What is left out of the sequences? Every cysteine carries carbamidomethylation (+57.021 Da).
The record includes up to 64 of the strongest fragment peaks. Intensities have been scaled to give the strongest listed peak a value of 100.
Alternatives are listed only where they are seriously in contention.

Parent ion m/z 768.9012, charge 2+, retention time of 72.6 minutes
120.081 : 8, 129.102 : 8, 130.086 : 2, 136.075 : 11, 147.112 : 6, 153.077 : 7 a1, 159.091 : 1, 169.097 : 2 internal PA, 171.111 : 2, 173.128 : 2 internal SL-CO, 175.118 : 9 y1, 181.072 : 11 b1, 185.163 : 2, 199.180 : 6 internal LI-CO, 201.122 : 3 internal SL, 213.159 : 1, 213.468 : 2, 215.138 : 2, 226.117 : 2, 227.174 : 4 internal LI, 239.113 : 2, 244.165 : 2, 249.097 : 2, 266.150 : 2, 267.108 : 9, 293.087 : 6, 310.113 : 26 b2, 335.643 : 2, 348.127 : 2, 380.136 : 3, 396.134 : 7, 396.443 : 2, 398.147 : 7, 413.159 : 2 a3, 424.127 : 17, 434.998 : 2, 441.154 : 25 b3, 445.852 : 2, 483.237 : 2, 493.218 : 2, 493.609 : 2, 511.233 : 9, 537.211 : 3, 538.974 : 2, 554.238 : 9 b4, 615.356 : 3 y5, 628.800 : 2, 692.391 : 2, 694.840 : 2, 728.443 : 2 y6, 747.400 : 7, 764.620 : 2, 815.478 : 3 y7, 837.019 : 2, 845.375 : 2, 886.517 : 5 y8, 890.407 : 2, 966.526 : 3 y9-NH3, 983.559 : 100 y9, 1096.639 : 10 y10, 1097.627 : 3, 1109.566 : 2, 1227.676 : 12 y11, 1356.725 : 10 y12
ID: [Carbamyl]-HEMLPASLIQAQR, 99%
Modified residues: carbamylation on the N-terminus | Monoisotopic mass: 1535.7878 Da | Mass error: +0.0 ppm | Explained intensity: 62% | From protein: 6-phosphogluconate dehydrogenase, decarboxylating (PGD, P52209) | Protein's organism: Homo sapiens | Residues the ladder does not order: I9-Q12

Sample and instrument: The sample was prepared from Homo sapiens. The sample: run type: fraction series; strain: HEK293; material: cells; dose: 1 mg peptide; fraction: 03. Proteins were digested with trypsin. Fragmentation mode: HCD.